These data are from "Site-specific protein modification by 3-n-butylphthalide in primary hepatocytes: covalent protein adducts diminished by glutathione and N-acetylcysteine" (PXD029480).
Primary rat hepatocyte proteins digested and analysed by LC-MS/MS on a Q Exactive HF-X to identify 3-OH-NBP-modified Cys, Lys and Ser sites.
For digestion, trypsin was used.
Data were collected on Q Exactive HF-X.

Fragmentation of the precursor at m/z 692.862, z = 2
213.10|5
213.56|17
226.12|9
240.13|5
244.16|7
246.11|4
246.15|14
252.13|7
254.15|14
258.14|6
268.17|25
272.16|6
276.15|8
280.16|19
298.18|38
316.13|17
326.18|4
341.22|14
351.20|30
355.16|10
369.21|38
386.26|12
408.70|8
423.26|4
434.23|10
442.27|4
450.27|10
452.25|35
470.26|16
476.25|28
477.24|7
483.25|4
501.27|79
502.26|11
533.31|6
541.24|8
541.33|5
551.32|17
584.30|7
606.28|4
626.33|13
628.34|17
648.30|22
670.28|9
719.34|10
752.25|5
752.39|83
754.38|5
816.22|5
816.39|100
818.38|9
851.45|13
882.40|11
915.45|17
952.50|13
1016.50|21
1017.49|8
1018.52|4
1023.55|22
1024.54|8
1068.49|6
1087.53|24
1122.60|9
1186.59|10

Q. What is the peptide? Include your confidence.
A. TPVATVPAM(ox)PQEK (99%)

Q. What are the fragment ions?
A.
m/z 226.12: int(PQ)
m/z 254.15: int(VAT-H2O)
m/z 258.14: y2-H2O
m/z 272.16: int(VAT)
m/z 276.15: y2
m/z 280.16: b3-H2O
m/z 298.18: b3
m/z 316.13: int(PAM(ox))
m/z 341.22: a4
m/z 351.20: b4-H2O
m/z 355.16: int(PQE)
m/z 369.21: b4
m/z 408.70: y7++
m/z 452.25: b5-H2O
m/z 470.26: b5
m/z 483.25: y4-H2O
m/z 501.27: y4
m/z 541.24: int(PAM(ox)PQ)
m/z 551.32: b6-H2O
m/z 584.30: y5-CH4SO
m/z 648.30: y5
m/z 670.28: int(PAM(ox)PQE)
m/z 719.34: y6
m/z 752.39: y7-CH4SO
m/z 816.39: y7
m/z 915.45: y8
m/z 952.50: y9-CH4SO
m/z 1016.50: y9
m/z 1023.55: y10-CH4SO
m/z 1087.53: y10
m/z 1186.59: y11

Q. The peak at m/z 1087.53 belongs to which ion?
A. The peak at m/z 1087.53 is the ion y10, which here means the last 10 residues (ATVPAMPQEK), charge 1+.

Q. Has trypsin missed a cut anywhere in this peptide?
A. Zero.

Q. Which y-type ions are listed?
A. y2, y4, y5, y6, y7, y8, y9, y10 and y11.

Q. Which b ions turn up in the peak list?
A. b3, b4 and b5.